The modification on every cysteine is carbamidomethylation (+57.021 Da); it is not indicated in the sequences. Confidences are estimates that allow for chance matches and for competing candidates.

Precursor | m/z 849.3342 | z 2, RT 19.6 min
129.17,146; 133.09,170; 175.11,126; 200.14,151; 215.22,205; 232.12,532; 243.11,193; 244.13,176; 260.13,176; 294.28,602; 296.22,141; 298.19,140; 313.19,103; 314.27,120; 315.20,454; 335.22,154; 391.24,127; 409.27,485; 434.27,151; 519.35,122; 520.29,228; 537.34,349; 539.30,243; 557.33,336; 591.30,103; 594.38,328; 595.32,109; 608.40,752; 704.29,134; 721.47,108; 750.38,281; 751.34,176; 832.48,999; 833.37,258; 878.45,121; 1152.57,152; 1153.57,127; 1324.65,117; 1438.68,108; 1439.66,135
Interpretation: CVNGDCNQGVCVCR
Match confidence: very strong
Alternative assignments: n/a
PTMs: only the fixed ones
Formula: C62H104N24O24S4
Calculated mass: 1696.6538 Da
Share of listed intensity explained: 31%
Bond coverage: 9 of 13
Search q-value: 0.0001
Source protein: Uncharacterized protein (A0A913YQI2)
Residues: 250-263
Protein's organism: Exaiptasia diaphana
Precursor neutral mass: 1696.654 Da
Fragment assignments:
- a1, 133.09
- y1, 175.11
- a2, 232.12
- b2-NH3, 243.11
- b2, 260.13
- y2, 335.22
- y3, 434.27
- y4, 594.38
- y4 13C, 595.32
- y6, 750.38
- y6 13C, 751.34
- y7, 878.45
- y9, 1152.57
- y9 13C, 1153.57
- y11, 1324.65
- y12, 1438.68

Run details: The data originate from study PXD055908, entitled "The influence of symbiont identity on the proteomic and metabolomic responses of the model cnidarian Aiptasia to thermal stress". This one is from Exaiptasia diaphana. Proteins were subjected to digestion with trypsin. Spectra from Orbitrap Fusion Lumos, fragmentation method HCD. Low-resolution MS/MS; allow 0.5 m/z on fragment masses.